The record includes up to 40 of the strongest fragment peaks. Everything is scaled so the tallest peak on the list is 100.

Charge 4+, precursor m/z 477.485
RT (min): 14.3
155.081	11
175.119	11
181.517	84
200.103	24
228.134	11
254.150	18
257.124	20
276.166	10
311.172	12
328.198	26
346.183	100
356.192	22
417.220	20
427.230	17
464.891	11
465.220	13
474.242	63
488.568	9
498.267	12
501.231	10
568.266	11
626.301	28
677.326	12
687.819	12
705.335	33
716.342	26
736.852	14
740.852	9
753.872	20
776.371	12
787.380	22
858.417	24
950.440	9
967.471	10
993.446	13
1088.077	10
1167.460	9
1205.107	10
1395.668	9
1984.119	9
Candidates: {"GAAGVAAGTGAGAHAAGGQGAGGGR": "confident"}
PTMs: none
Chemical formula: C75H123N31O28
Theoretical neutral mass: 1905.9154 Da
Matched intensity: 61%
Cleavages seen: 13 of 24
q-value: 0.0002
Protein match: LisH domain-containing protein (CHLRE_06g301951v5, A0A2K3DR25)
Observed mass: 1905.911 Da
Order taken from the database: G1-A3, G8-T9, G10-H14, G17-Q19
Peak annotations: {"175.119": "y1", "200.103": "b3", "228.134": "int AGV", "257.124": "b4", "328.198": "a5", "346.183": "y4", "356.192": "b5", "417.220": "y5", "427.230": "b6", "474.242": "y6", "498.267": "b7", "626.301": "y16++", "705.335": "y18++", "716.342": "y9", "736.852": "b20-H2O++", "740.852": "y19++", "776.371": "y20++", "787.380": "y10", "858.417": "y11"}

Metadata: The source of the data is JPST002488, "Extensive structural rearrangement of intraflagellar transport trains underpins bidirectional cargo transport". The material is from Chlamydomonas reinhardtii. The sample: strain: CC-4422 (dhc1b-3, mt+); genotype: dhc1b-3 temperature-sensitive dynein-2 heavy chain mutant; material: cilia; treatment: 34 °C for 10 hours, in situ DSSO cross-linking; medium: Tris-acetate-phosphate (TAP); extract: DSSO cross-linked peptides, size exclusion chromatography fraction; fraction: SEC C4. Proteins were subjected to digestion with trypsin. The instrument in this experiment was Orbitrap Eclipse.